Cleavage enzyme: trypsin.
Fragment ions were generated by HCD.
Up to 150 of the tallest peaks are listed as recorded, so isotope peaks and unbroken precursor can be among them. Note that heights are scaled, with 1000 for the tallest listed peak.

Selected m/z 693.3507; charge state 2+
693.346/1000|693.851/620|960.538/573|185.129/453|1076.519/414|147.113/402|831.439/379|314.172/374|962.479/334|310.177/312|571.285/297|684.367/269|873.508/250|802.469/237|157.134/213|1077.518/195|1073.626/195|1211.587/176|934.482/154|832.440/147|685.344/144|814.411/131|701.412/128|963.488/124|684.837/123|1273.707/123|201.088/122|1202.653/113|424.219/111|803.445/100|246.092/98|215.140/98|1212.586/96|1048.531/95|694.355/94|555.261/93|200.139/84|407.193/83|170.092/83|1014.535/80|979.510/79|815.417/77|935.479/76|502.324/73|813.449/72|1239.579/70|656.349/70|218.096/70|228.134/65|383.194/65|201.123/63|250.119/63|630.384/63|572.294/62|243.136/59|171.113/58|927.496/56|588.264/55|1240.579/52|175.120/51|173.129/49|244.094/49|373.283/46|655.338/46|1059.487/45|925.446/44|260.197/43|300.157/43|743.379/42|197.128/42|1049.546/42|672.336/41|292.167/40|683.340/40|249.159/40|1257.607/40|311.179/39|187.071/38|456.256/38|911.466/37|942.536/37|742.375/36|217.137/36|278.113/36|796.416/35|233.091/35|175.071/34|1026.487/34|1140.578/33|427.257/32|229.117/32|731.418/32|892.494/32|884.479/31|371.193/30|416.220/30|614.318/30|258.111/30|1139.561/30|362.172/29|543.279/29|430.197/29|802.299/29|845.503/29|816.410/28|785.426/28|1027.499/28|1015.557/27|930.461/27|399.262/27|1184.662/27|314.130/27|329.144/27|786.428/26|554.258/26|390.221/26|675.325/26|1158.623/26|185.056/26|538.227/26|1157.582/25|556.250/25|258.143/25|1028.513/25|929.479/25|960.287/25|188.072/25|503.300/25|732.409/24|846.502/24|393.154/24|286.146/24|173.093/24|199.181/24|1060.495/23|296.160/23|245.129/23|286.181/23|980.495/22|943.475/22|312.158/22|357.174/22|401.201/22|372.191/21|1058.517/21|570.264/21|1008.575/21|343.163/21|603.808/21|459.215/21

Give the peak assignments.
y1 = 147.113, y2 = 310.177, y3 = 424.219, y4 = 555.261, b4 = 456.256, b5 = 571.285, b6 = 684.367, b7 = 831.439, b7 2+ = 416.220, b8 = 962.479, b9 = 1076.519, b10 = 1239.579, y2-H2O = 292.167, y3-NH3 = 407.193, y4-NH3 = 538.227, y8-NH3 = 1026.487, y10-H2O = 1211.587, b5-NH3 = 554.258, b7-NH3 = 814.411, b9-H2O = 1058.517, b9-NH3 = 1059.487, a7 = 803.445, a8 = 934.482, a9 = 1048.531, precursor-NH3 2+ = 684.837, precursor 2+ = 693.346, int. EGI = 300.157, y2 iso1 = 311.179, b5 iso1 = 572.294, precursor-NH3 2+ iso1 = 685.344, precursor 2+ iso1 = 693.851, precursor 2+ iso2 = 694.355, b7-NH3 iso1 = 815.417, b7 iso1 = 832.440, a8 iso1 = 935.479, b8 iso1 = 963.488, y8-NH3 iso1 = 1027.499, b9-NH3 iso1 = 1060.495, b9 iso1 = 1077.518, y10-H2O iso1 = 1212.586, b10 iso1 = 1240.579

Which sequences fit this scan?
REGIDLFMNYK (near certain, 99%)
Further peaks fit a co-eluting peptide: IAELSATAQEIIK (2+, m/z 693.90): b2 = 185.129, y2 = 260.197, b3 = 314.172, y3 = 373.283, b4 = 427.257, y4 = 502.324, y5 = 630.384, y7 = 802.469, y8 = 873.508, y9 = 960.538, y10 = 1073.626, y12 = 1273.707